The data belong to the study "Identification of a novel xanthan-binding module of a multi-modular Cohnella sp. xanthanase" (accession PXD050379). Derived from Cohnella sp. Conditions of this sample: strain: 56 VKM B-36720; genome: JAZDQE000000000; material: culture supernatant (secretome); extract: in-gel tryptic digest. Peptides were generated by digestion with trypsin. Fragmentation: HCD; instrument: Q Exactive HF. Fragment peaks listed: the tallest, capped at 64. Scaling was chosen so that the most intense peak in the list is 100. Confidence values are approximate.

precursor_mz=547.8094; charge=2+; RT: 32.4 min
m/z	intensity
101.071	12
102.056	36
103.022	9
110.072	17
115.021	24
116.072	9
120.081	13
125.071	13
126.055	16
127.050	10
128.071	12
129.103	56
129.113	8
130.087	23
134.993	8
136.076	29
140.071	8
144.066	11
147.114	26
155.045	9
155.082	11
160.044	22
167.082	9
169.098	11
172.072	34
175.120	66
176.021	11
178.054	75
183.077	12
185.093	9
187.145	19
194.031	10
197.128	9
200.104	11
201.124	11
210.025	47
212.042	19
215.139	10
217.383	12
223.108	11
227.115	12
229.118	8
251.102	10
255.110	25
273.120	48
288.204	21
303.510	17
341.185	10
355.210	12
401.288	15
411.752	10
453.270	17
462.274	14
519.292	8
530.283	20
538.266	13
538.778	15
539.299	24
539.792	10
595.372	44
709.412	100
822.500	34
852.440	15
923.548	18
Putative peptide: GNTLNGHIIR
ID confidence: 0.99
Molecular formula: C46H79N17O14; Precursor mass error: +4.6 ppm; Backbone bonds with an ion: 8 of 9; From protein: Alpha/beta fold hydrolase (KB449_04510, A0ABT6TBJ5); Observed mass: 1093.604 Da
Peak annotations: 709.412 is y6, 175.120 is y1, 273.120 is b3, 595.372 is y5, 822.500 is y7, 172.072 is b2, 255.110 is b3-H2O, 539.299 is prec-NH3(2+), 288.204 is y2, 187.145 is int TL-CO, 923.548 is y8, 453.270 is y8-H2O(2+), 110.072 is Imm-H, 401.288 is y3, 462.274 is y8(2+), 355.210 is y6(2+), 215.139 is int TL, 411.752 is y7(2+), 155.045 is b2-NH3, 197.128 is int TL-H2O, 129.113 is Imm-R, 519.292 is y9(2+)